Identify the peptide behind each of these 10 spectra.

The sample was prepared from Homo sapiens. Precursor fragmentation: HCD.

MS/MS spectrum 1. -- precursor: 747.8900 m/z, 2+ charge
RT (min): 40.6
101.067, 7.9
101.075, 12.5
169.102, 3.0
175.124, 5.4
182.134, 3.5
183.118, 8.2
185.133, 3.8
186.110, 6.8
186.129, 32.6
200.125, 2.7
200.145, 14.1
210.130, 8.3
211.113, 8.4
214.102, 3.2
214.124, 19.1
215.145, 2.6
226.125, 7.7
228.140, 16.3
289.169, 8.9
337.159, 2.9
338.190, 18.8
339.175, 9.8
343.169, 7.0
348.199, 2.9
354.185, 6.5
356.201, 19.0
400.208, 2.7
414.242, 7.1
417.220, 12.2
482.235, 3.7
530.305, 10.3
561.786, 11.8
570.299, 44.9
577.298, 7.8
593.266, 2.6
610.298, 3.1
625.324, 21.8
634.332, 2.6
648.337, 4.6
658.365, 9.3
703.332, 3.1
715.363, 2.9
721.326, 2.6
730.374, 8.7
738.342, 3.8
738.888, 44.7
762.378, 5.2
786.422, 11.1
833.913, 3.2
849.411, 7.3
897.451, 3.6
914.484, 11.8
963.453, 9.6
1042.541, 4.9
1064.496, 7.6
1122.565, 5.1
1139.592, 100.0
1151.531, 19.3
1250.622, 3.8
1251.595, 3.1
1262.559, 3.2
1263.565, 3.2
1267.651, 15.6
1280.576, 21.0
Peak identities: 1139.592: y9; 570.299: y9(2+); 738.888: precursor-18(2+); 1267.651: y10; 417.220: y3; 914.484: y7; 561.786: y9-17(2+); 786.422: y6; 530.305: y4; 658.365: y5; 1122.565: y9-17; 1042.541: y8; 1250.622: y10-17; 482.235: QPQQ internal; 897.451: y7-17; 610.298: PQQQQ internal; 634.332: y10(2+)
Match: QVQPQQQQLQNR
P(correct): 0.99
Protein match: YTH domain-containing family protein 3 (YTHDF3, Q7Z739)
Protein's organism: Homo sapiens
Precursor neutral mass: 1493.765 Da

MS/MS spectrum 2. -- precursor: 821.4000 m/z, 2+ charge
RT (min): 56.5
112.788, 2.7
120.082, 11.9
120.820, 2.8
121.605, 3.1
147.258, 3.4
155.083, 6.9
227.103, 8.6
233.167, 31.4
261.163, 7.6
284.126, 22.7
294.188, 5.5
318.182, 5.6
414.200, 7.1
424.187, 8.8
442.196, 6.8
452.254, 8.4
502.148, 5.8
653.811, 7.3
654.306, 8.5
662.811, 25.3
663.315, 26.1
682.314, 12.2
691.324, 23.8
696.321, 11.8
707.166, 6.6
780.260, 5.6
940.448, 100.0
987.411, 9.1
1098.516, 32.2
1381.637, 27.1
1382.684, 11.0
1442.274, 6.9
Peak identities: 940.448: y8; 1098.516: y10; 233.167: a2; 1381.637: y13; 663.315: y12(2+) iso1; 662.811: y12(2+); 691.324: y13(2+); 284.126: GPE internal; 682.314: y13-18(2+); 120.082: Imm-F; 696.321: y6; 227.103: PE internal; 654.306: y12-17(2+); 452.254: y4; 261.163: b2; 653.811: y12-18(2+); 155.083: GP internal; 318.182: b3; 294.188: y2
Match: IFGPEGTPFEDGTFK
P(correct): 0.90
Precursor neutral mass: 1640.785 Da

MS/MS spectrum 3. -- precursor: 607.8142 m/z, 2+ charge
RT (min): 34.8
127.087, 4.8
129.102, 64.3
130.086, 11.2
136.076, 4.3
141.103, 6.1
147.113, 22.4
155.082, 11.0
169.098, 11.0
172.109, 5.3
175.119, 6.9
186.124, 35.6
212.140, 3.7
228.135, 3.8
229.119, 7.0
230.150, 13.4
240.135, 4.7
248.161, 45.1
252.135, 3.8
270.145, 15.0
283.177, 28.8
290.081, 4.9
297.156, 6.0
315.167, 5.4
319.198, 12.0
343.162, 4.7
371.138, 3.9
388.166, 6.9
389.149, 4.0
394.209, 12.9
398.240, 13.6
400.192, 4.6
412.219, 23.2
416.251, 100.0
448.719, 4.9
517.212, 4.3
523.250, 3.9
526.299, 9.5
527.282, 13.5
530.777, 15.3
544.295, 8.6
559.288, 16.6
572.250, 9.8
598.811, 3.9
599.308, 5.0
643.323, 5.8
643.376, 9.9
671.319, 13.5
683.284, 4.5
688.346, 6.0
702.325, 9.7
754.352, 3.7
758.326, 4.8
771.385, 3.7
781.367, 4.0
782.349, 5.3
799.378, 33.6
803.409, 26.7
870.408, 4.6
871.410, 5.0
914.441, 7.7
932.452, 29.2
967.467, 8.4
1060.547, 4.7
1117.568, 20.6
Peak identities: 416.251: y4; 129.102: y1-18; 248.161: y2; 186.124: GK internal; 799.378: b7; 932.452: y8; 283.177: b3; 803.409: y7; 412.219: b4; 147.113: y1; 1117.568: y10; 559.288: y10(2+); 530.777: y9(2+); 270.145: PAT internal; 398.240: y4-18; 527.282: y5-17; 671.319: b6; 230.150: y2-18; 394.209: b4-18; 319.198: y3; 130.086: y1-17; 155.082: b2; 169.098: PA internal; 643.376: y6; 572.250: b5; 526.299: y5-18; 967.467: b9; 914.441: y8-18; 388.166: C[Carbamidomethyl]VQ internal; 141.103: PA-28 internal; 297.156: QPA internal; 643.323: a6; 315.167: GKE internal; 782.349: b7-17; 599.308: precursor-18(2+) iso1; 290.081: EC[Carbamidomethyl] internal; 448.719: b8(2+); 127.087: a2; 1060.547: y9; 400.192: b7(2+); 517.212: EC[Carbamidomethyl]VQ internal; 781.367: b7-18; 389.149: EC[Carbamidomethyl]V internal; 371.138: EC[Carbamidomethyl]V-18 internal; 598.811: precursor-18(2+); 252.135: PAT-18 internal; 228.135: VQ internal; 771.385: a7
Match: PGKEC[Carbamidomethyl]VQPATK
P(correct): 0.99
Protein match: Sarcoplasmic/endoplasmic reticulum calcium ATPase 2 (ATP2A2, P16615)
Protein's organism: Homo sapiens
Precursor neutral mass: 1213.614 Da

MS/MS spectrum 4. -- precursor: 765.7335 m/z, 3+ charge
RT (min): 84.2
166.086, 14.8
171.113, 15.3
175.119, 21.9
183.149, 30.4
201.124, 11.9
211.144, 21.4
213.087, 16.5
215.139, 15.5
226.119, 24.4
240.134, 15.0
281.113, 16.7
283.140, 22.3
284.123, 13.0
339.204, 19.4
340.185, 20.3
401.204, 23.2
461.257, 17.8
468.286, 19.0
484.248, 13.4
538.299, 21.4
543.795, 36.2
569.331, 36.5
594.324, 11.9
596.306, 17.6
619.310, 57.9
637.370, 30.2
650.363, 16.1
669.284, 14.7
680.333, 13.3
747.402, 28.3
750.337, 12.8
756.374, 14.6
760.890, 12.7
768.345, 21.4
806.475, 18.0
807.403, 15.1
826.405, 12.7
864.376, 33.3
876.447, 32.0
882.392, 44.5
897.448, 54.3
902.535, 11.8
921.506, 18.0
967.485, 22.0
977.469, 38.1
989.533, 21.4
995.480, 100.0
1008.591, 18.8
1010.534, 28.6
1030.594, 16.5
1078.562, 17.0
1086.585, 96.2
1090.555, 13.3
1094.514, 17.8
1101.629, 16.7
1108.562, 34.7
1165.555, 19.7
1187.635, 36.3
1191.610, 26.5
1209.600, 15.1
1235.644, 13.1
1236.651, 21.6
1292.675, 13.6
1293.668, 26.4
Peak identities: 995.480: b9; 1086.585: y9; 619.310: y5; 882.392: b8; 977.469: b9-18; 1187.635: y10; 543.795: y9(2+); 1108.562: b10; 864.376: b8-18; 876.447: y7; 183.149: PL-28 internal; 747.402: y6; 1191.610: b11-18; 967.485: a9; 989.533: y8; 211.144: PL internal; 768.345: b7; 340.185: PLE internal; 339.204: PLQ internal; 596.306: b11-18(2+); 281.113: y2; 215.139: IT internal; 1209.600: b11; 166.086: y1; 669.284: b6; 1090.555: b10-18; 750.337: b7-18; 201.124: VT internal; 594.324: y10(2+)
Match: ESVTDHVNLITPLEKPLQN[Deamidated]F
P(correct): 0.98
Protein match: Serum amyloid P-component (APCS, P02743)
Protein's organism: Homo sapiens
Precursor neutral mass: 2294.179 Da

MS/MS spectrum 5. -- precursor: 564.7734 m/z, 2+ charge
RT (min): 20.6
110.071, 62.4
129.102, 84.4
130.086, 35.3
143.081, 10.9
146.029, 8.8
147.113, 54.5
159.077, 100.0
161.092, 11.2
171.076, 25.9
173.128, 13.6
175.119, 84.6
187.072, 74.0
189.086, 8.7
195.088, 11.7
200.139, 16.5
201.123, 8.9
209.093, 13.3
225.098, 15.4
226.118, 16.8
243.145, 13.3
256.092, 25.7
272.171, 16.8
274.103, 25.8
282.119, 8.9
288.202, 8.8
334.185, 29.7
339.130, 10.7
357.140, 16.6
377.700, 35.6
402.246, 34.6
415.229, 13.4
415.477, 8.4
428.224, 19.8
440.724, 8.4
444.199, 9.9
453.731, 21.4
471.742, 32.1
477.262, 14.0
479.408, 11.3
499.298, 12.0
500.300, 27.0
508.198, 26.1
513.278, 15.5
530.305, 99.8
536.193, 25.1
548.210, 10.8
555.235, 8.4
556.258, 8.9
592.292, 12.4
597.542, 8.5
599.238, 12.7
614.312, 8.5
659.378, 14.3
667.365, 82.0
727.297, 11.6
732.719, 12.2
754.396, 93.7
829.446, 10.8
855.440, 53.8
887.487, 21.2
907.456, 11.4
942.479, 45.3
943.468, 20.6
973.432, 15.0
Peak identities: 159.077: a2; 530.305: y4; 754.396: y6; 175.119: y1; 667.365: y5; 187.072: b2; 110.071: Imm-H; 855.440: y7; 942.479: y8; 377.700: y6(2+); 402.246: y3; 471.742: y8(2+); 334.185: y5(2+); 171.076: ST-18 internal; 274.103: b3; 256.092: b3-18; 428.224: y7(2+); 357.140: b4-18; 513.278: y4-17; 225.098: SH internal; 599.238: b6; 727.297: b7; 161.092: ST-28 internal; 556.258: precursor-17(2+); 288.202: y2; 189.086: ST internal
Match: DASTSHQNLR
P(correct): 0.99
Protein match: Fibronectin type III and SPRY domain-containing protein 1 (FSD1, Q9BTV5)
Protein's organism: Homo sapiens
Precursor neutral mass: 1127.532 Da

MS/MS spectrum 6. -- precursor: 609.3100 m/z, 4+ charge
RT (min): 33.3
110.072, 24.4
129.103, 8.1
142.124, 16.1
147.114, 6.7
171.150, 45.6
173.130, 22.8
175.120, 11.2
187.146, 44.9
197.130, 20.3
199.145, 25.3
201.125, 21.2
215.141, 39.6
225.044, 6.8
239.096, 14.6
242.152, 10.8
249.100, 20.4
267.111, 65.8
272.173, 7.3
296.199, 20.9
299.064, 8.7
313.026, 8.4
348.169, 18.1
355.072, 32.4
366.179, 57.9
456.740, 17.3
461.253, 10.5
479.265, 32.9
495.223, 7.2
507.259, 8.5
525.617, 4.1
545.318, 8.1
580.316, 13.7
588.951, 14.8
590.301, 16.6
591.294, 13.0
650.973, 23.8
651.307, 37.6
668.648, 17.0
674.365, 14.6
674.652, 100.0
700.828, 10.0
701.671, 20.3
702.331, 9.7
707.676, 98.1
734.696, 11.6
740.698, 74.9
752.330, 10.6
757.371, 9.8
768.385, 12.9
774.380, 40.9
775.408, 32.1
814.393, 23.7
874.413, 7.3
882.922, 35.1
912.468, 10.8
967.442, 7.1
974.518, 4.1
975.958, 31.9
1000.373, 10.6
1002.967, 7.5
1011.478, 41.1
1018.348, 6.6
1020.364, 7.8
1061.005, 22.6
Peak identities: 674.652: y17(3+); 707.676: y18(3+); 740.698: y19(3+); 267.111: EH internal; 171.150: VV-28 internal; 187.146: a2; 1011.478: y17(2+); 774.380: y20(3+); 215.141: b2; 651.307: y16(3+) iso1; 882.922: y14(2+); 775.408: y6; 975.958: y16(2+); 199.145: VV internal; 110.072: Imm-H; 650.973: y16(3+); 814.393: y13(2+); 173.130: TV-28 internal; 1061.005: y18(2+); 201.125: TV internal; 296.199: b3-18; 249.100: EH-18 internal; 197.130: b2-18; 456.740: y7(2+); 588.951: y14(3+); 674.365: y5; 912.468: y7; 700.828: y11(2+); 757.371: y12(2+); 545.318: y4; 1002.967: y17-17(2+); 874.413: y14-17(2+); 967.442: y16-17(2+)
Match: ITVVAGEHNIEETEHTEQKRN
P(correct): 0.99
Protein match: Coagulation factor IX (F9, P00740)
Protein's organism: Homo sapiens
Precursor neutral mass: 2433.211 Da

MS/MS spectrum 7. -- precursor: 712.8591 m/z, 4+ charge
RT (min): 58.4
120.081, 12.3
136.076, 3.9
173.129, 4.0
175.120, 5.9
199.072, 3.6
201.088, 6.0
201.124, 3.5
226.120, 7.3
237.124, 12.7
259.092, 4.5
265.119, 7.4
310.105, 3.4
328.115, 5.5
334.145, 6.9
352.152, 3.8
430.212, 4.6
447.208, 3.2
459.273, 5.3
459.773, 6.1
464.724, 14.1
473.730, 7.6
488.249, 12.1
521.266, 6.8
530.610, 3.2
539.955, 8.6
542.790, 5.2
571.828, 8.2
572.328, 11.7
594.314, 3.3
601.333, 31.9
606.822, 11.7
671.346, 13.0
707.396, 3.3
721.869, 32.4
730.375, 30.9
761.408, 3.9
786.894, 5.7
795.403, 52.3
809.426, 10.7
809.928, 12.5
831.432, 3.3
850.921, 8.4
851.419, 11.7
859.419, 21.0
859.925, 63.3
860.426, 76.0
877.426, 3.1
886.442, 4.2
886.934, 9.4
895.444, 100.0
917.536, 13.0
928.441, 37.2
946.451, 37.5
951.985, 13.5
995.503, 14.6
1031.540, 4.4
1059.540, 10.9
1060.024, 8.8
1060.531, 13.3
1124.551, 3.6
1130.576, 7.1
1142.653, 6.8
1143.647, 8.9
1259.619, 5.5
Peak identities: 895.444: y14(2+); 860.426: y13(2+) iso1; 859.925: y13(2+); 795.403: y12(2+); 946.451: b8; 928.441: b8-18; 721.869: y11(2+); 601.333: b5; 730.375: b6; 859.419: b7; 995.503: y16(2+); 464.724: b8-18(2+); 951.985: y15(2+); 1060.531: y17(2+) iso1; 671.346: y10(2+); 120.081: Imm-F; 488.249: b4; 606.822: y9(2+); 851.419: y13-17(2+); 1059.540: b9; 886.934: y14-17(2+); 1060.024: y17(2+); 850.921: y13-18(2+); 473.730: b8(2+); 1130.576: b10; 521.266: b9-18(2+); 201.088: AE internal; 175.120: y1; 786.894: y12-17(2+); 1259.619: b11; 542.790: y8(2+); 430.212: b7(2+); 259.092: EE internal; 1031.540: a9; 886.442: y14-18(2+); 173.129: SL-28 internal; 1124.551: y18(2+); 201.124: SL internal; 530.610: y12(3+)
Match: RTETIEESLAEFTEQFNQLHNRR
P(correct): 0.99
Protein match: Cyclin-dependent kinase 18 (CDK18, Q07002)
Protein's organism: Homo sapiens
Precursor neutral mass: 2847.407 Da

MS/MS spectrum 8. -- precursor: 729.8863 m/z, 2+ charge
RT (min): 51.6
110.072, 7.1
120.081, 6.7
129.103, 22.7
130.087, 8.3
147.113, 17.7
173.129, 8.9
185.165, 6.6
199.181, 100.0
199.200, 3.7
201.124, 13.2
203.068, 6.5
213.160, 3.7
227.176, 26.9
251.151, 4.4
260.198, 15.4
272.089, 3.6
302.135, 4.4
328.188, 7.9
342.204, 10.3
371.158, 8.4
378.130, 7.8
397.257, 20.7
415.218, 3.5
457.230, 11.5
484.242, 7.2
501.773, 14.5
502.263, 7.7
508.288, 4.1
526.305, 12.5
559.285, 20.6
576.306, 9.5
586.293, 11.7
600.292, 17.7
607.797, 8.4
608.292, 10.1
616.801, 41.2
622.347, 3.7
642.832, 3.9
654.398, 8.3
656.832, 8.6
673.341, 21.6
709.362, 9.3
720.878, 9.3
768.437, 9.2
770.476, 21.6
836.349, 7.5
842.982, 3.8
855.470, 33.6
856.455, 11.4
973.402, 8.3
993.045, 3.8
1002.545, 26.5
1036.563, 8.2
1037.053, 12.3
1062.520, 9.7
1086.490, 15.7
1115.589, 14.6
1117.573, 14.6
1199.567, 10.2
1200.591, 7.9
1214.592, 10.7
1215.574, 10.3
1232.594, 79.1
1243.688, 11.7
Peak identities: 199.181: a2; 1232.594: y10; 616.801: y10(2+); 855.470: y7; 227.176: b2; 1002.545: y8; 129.103: y1-18; 673.341: y11(2+); 397.257: y3; 559.285: y9(2+); 147.113: y1; 600.292: b10(2+); 260.198: y2; 1117.573: y9; 501.773: y8(2+); 526.305: y4; 586.293: b5-18; 457.230: b4; 1214.592: y10-18; 342.204: b3; 1215.574: y10-17; 1199.567: b10; 608.292: y10-17(2+); 1062.520: b9; 720.878: precursor-18(2+); 768.437: y6; 656.832: b11(2+); 607.797: y10-18(2+); 130.087: y1-17; 654.398: y5; 378.130: DDF internal; 110.072: Imm-H; 120.081: Imm-F; 251.151: HL internal; 508.288: y4-18
Match: LIDDFSNKEHLK
P(correct): 0.99
Protein match: N-acetylgalactosaminyltransferase 7 (GALNT7, Q86SF2)
Protein's organism: Homo sapiens
Precursor neutral mass: 1457.758 Da

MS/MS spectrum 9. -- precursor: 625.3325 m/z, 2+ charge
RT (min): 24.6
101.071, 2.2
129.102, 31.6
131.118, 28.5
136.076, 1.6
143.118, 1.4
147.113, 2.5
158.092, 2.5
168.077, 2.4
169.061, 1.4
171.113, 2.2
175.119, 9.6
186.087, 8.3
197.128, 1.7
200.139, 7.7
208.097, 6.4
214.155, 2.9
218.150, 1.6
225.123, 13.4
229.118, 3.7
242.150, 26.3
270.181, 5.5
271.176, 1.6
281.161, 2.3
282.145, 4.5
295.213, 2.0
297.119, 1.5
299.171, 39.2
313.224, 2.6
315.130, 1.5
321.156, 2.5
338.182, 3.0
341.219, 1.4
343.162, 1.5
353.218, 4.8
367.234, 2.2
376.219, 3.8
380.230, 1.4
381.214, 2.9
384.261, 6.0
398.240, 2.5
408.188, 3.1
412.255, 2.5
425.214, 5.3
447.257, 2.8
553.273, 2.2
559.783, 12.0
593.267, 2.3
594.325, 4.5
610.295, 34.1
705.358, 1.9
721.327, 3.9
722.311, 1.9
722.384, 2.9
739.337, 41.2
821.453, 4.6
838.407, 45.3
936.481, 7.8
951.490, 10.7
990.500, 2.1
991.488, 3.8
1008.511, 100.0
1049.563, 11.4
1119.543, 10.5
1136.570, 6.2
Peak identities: 1008.511: y9; 838.407: y7; 739.337: y6; 299.171: b3; 610.295: y5; 242.150: b2; 225.123: b2-17; 559.783: y10-18(2+); 951.490: y8; 1119.543: y10-17; 175.119: y1; 186.087: QG internal; 1136.570: y10; 384.261: a4; 270.181: GLV internal; 425.214: y3; 282.145: b3-17; 721.327: y6-18; 991.488: y9-17; 229.118: VE internal; 408.188: y3-17; 338.182: y2; 214.155: a2; 321.156: y2-17; 398.240: QGLV internal; 158.092: y1-17; 412.255: b4; 281.161: b3-18; 593.267: y5-17; 553.273: y4; 101.071: Imm-Q; 171.113: GL internal; 990.500: y9-18; 722.311: y6-17; 271.176: a3; 136.076: Imm-Y; 297.119: EGQ-18 internal; 315.130: EGQ internal; 143.118: GL-28 internal
Match: IQGLVEGQSYR
P(correct): 0.99
Protein match: Myomesin-3 (MYOM3, Q5VTT5)
Protein's organism: Homo sapiens
Precursor neutral mass: 1248.650 Da

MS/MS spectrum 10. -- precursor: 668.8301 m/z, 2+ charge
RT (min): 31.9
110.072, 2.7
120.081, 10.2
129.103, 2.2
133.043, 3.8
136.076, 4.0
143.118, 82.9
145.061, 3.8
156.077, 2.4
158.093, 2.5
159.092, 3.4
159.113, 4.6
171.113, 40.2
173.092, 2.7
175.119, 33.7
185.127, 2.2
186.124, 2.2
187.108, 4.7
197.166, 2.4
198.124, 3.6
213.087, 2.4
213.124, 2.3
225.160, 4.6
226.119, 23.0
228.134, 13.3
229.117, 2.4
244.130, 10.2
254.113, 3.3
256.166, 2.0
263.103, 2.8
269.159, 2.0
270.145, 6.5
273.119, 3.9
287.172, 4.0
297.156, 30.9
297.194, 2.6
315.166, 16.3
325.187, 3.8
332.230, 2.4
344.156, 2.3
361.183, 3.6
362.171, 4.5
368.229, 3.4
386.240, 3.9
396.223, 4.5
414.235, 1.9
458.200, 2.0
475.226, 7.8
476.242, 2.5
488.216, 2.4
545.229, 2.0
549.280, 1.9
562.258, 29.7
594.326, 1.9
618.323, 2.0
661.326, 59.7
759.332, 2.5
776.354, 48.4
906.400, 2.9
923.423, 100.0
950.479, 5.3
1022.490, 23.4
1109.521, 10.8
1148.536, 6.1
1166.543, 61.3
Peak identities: 923.423: y8; 143.118: a2; 1166.543: y11; 661.326: y6; 776.354: y7; 171.113: b2; 175.119: y1; 297.156: b4-18; 562.258: y5; 1022.490: y9; 226.119: VGS-18 internal; 315.166: b4; 228.134: b3; 1109.521: y10; 244.130: VGS internal; 120.081: Imm-F; 475.226: y4; 1148.536: y11-18; 187.108: SV internal; 159.113: SV-28 internal; 362.171: VFD internal; 396.223: b5-18; 287.172: a4; 273.119: y2-17; 386.240: a5; 145.061: GS internal; 361.183: y3; 906.400: y8-17; 263.103: FD internal; 759.332: y7-17; 158.093: y1-17; 344.156: y3-17; 458.200: y4-17; 545.229: y5-17; 414.235: b5
Match: AVGSVFDVSNADR
P(correct): 0.99
Protein match: Creatine kinase M-type (CKM, P06732)
Protein's organism: Homo sapiens
Precursor neutral mass: 1335.646 Da